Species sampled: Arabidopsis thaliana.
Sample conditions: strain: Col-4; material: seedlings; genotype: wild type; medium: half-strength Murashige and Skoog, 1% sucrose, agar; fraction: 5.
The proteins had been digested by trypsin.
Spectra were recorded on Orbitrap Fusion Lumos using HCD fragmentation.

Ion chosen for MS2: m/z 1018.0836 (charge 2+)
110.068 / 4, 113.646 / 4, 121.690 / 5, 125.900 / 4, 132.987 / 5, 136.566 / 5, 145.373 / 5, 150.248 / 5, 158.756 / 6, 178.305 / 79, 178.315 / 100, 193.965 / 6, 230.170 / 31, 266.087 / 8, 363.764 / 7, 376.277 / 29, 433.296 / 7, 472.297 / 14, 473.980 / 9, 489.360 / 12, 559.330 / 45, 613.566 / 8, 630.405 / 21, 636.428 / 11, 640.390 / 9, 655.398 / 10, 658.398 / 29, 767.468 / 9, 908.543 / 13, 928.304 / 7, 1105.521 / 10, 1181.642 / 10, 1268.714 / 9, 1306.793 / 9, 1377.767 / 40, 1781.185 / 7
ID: (tmt)-LESVPVGIEDMFLK(tmt) - 99%
Modified residues: a TMT 6/10/11-plex tag on the N-terminus and a TMT 6/10/11-plex tag on K14
Chemical formula: C88[13C]8H157N17[15N]2O26S
Error: +2.4 ppm
Explained intensity: 44%
Backbone bonds with an ion: 8 of 13
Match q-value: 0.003
Measured neutral mass: 2034.153 Da
Stretches of unproven order: L1-E2, P5-V6, G7-D10
Peak assignments: 230.170: intact tag, 376.277: y_1, 472.297: b_2, 489.360: y_2, 559.330: b_3, 630.405: a_4, 636.428: y_3, 640.390: b_4-H2O, 658.398: b_4, 767.468: y_4, 1181.642: y_8, 1377.767: y_10